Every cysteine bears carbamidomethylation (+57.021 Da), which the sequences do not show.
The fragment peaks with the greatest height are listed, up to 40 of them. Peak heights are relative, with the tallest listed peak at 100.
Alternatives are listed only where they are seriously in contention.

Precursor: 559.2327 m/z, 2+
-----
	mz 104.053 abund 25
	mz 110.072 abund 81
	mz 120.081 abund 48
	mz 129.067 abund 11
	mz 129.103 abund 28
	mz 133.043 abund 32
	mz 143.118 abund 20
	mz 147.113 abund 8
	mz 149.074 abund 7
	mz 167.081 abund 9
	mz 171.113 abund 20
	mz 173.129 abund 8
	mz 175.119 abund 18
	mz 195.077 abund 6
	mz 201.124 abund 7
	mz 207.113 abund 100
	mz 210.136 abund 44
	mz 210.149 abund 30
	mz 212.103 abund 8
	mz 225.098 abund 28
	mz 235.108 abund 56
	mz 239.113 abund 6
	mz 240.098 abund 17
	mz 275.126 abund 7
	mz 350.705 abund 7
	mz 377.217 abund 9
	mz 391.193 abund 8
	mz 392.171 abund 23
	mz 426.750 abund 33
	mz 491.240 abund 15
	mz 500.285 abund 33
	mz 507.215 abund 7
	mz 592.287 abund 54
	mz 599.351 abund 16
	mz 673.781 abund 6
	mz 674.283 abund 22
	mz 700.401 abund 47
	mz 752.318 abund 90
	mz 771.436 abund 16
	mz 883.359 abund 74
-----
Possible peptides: {"SFMCTVCGR": 0.99}
Formula: C44H72N14O14S3; Monoisotopic mass: 1116.4515 Da; Precursor mass error: -0.5 ppm; Matched intensity: 51%; Protein's organism: Homo sapiens; Observed mass: 1116.451 Da; Order taken from the database: S1-F2, C7-G8
Matched peaks: 104.053 [imm M]; 120.081 [imm F]; 133.043 [imm C(cam)]; 173.129 [int(TV-CO)]; 175.119 [y1]; 201.124 [int(TV)]; 207.113 [a2]; 235.108 [b2]; 392.171 [y3]; 491.240 [y4]; 592.287 [y5]; 752.318 [y6]; 883.359 [y7]

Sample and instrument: Organism(s): Homo sapiens. Digestion was done with trypsin. Fragment ions were generated by HCD.